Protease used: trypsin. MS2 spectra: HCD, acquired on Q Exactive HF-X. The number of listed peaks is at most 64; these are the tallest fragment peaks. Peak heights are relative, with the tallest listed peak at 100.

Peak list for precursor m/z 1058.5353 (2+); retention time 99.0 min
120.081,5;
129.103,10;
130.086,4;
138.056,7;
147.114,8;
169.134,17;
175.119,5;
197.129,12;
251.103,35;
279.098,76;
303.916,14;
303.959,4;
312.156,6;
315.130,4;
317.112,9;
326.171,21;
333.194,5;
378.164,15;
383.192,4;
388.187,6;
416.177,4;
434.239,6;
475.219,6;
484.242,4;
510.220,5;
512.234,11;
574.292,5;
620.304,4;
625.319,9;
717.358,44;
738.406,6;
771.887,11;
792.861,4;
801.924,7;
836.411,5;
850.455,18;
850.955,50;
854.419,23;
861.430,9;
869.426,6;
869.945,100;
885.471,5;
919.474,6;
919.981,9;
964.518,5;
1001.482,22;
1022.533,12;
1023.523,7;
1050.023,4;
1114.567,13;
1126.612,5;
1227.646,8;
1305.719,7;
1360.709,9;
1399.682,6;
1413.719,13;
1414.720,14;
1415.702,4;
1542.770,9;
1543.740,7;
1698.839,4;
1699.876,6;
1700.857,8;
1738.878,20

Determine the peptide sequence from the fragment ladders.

Precursor m/z 1058.5353 at 2+ works out to 2115.056 Da neutral mass.

y series | from C-terminus | start H2O + H+ (19.018):
y1 147.114: +128.096 = K
y2 333.194: +186.080 = W
y3 434.239: +101.045 = T
y ion 620.304: +186.065 = a gap consistent with W, or A + D, or E + G
y ion 717.358: +97.054 = P
y ion 854.419: +137.061 = H
y ion 1001.482: +147.063 = F
y ion 1114.567: +113.085 = L/I
y ion 1227.646: +113.079 = L/I
y ion 1413.719: +186.073 = a gap consistent with W, or A + D, or E + G
y ion 1542.770: +129.051 = E
y ion 1738.878: +196.108 = a gap consistent with P + V
Subtracting the last y ion from MH+: 377.19 = residues not identified by this step

For the b series, read from the N-terminus and start from a proton (1.007):
b2 279.098: +278.091 = a gap consistent with D + Y, or F + M, or M + M(+15.99)
b3 378.164: +99.066 = V
b4 475.219: +97.055 = P
b5 574.292: +99.073 = V
b ion 1399.682: +825.390 = residues not identified by this step

Reading, N- to C-terminus: [gap 278.091]VPVE[gap 186.073]LLFHP[gap 186.065]TWK (unresolved stretches are given as masses). I and L are not distinguished.

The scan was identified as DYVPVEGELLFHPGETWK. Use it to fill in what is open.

DY accounts for the 278.091 gap (calc. 278.090).
GE accounts for the 186.073 gap (calc. 186.064).
GE accounts for the 186.065 gap (calc. 186.064).
Total: 2115.031 Da calculated, 2115.056 Da from the precursor.

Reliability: 90%
Marked peaks: immonium F (120.081), y1-H2O (129.103), y1-NH3 (130.086), y1 (147.114), internal VP-CO (169.134), internal VP (197.129), a2 (251.103), b2 (279.098), internal PVE (326.171), y2 (333.194), b3 (378.164), internal PVEG (383.192), y3 (434.239), b4 (475.219), internal PVEGE (512.234), b5 (574.292), y5 (620.304), internal PVEGEL (625.319), y6 (717.358), y13 2+ (771.887), y7-H2O (836.411), y7 (854.419), y15-NH3 2+ (861.430), y15 2+ (869.945), y16 2+ (919.474), y16 2+ isotope (919.981), y8 (1001.482), precursor-NH3 2+ (1050.023), y9 (1114.567), y10 (1227.646), b12 (1399.682), y12 (1413.719), y12 isotope (1414.720), y13 (1542.770), y15 (1738.878)